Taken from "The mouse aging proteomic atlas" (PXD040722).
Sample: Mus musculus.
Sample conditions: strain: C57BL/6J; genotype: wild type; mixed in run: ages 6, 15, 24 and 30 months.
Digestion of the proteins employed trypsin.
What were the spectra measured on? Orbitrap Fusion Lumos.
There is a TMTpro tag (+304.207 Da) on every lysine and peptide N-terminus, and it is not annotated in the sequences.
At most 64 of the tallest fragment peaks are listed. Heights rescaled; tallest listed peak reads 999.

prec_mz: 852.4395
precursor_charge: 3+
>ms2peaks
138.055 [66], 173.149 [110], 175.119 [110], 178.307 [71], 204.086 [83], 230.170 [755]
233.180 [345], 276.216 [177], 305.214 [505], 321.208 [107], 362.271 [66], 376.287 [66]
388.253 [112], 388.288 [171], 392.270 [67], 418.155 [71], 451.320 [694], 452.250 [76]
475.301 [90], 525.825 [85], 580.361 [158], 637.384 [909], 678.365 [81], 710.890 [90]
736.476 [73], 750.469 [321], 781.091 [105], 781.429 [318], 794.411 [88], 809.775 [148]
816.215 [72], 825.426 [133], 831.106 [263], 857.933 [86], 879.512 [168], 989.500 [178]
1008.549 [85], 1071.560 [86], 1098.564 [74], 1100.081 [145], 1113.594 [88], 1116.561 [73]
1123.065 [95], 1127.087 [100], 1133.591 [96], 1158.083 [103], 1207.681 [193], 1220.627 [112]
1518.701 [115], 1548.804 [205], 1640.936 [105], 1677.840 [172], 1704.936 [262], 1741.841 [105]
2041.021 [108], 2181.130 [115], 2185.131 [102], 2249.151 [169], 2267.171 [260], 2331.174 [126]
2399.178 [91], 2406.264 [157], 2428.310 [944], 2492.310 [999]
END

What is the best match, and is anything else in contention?
M(+15.99)EKEEM(+15.99)EEELGEK, 99%

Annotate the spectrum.
637.38 y3 | 451.32 y1 | 305.21 cleaved tag | 750.47 y4 | 831.11 precursor-CH4SO(3+) | 1207.68 b5-CH4SO | 879.51 y5 | 580.36 y2 | 1220.63 y8-CH4SO | 1741.84 b9-CH4SO | 1008.55 y6 | 452.25 b1

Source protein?
Cingulin (Cgn, P59242), residues 582 to 594.

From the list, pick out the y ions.
y1, y2, y3, y4, y5 and y6.

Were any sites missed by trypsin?
n = 1; after K3.